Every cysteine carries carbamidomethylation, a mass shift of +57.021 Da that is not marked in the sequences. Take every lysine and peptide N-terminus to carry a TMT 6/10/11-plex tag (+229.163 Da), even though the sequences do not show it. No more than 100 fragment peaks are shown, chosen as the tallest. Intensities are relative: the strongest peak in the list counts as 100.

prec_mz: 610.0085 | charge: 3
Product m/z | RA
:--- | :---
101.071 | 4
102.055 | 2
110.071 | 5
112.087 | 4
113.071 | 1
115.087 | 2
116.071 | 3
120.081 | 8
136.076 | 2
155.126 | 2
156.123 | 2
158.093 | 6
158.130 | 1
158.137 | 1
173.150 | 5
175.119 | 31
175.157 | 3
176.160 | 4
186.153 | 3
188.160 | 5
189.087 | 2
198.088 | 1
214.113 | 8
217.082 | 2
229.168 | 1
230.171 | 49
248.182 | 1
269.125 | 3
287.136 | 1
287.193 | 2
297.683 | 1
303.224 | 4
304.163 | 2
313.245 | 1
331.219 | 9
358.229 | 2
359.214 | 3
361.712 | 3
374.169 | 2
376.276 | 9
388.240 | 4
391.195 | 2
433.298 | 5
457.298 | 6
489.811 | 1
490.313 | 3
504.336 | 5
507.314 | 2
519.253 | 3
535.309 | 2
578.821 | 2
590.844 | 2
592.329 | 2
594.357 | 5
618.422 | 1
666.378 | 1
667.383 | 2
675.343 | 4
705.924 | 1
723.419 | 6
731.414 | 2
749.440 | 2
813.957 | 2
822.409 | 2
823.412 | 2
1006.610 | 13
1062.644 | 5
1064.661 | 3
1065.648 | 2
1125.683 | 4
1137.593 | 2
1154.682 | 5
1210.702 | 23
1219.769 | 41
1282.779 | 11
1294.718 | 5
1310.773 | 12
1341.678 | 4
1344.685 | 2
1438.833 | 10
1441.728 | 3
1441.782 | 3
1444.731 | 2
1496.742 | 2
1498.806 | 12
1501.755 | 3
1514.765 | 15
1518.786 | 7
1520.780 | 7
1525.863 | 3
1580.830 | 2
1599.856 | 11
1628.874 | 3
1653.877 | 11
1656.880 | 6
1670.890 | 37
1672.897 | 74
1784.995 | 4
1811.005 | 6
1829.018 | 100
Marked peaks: 175.119 is y1, 304.163 is y2, 391.195 is y3, 519.253 is y4, 675.343 is y6, 822.409 is y7, 331.219 is b1, 388.240 is b2, 535.309 is b3, 592.329 is b4, 1006.610 is b6, 1210.702 is b8, 158.093 is y1-NH3, 287.136 is y2-NH3, 374.169 is y3-NH3, 303.224 is a1, 507.314 is a3, 101.071 is immonium Q, 102.055 is immonium E, 112.087 is immonium R-NH3, 120.081 is immonium F, 230.171 is tag ion, 823.412 is y7 13C
Potential peptides:
1) TGFGGKFGVQSER | 0.99
Mods: only the fixed ones; Theoretical neutral mass: 1827.0045 Da; Matched intensity: 25%; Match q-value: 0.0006; Protein match: Src substrate cortactin (CTTN, Q14247); Neutral mass: 1827.004 Da; Order not shown by the fragments: G5-K6

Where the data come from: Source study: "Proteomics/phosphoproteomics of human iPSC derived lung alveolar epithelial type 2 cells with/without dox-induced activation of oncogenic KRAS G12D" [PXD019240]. The sample is from Homo sapiens. Sample details: strain: iPSC line with NKX2-1 GFP and SFTPC tdTomato reporters; material: iPSC-derived alveolar epithelial type 2 cells; genotype: doxycycline-inducible KRAS G12D in AAVS1; extract: whole proteome; tmt mix: doxycycline vs vehicle. For digestion, trypsin was used. Acquisition was done on Q Exactive HF-X. Processing: isotope clusters collapsed and converted to charge 1; other peaks left as measured.